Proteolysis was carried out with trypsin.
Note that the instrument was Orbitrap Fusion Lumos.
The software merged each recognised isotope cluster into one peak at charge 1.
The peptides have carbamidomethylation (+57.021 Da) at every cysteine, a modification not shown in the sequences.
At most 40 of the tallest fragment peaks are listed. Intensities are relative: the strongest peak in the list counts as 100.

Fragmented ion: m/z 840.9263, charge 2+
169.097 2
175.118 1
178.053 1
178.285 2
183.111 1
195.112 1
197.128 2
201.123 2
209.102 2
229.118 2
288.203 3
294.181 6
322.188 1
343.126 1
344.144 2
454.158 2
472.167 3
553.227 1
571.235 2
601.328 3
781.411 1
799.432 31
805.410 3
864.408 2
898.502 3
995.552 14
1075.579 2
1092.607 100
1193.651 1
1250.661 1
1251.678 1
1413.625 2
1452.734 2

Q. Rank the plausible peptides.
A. VEDSGTPPVPTPSEIR
Reliability: near certain

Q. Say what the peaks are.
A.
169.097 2 ?
175.118 1 y1
178.053 1 ?
178.285 2 ?
183.111 1 ?
195.112 1 internal-PP
197.128 2 internal-PV
201.123 2 a2
209.102 2 ?
229.118 2 b2
288.203 3 y2
294.181 6 internal-PPV
322.188 1 ?
343.126 1 ?
344.144 2 b3
454.158 2 ?
472.167 3 ?
553.227 1 ?
571.235 2 b6-H2O
601.328 3 y5
781.411 1 y7-H2O
799.432 31 y7
805.410 3 ?
864.408 2 b9-H2O
898.502 3 y8
995.552 14 y9
1075.579 2 y10-NH3
1092.607 100 y10
1193.651 1 y11
1250.661 1 y12
1251.678 1 ?
1413.625 2 ?
1452.734 2 y14

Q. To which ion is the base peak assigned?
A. The peak at m/z 1092.607 comes from y10, that is, the last 10 residues (PPVPTPSEIR), charge 1+.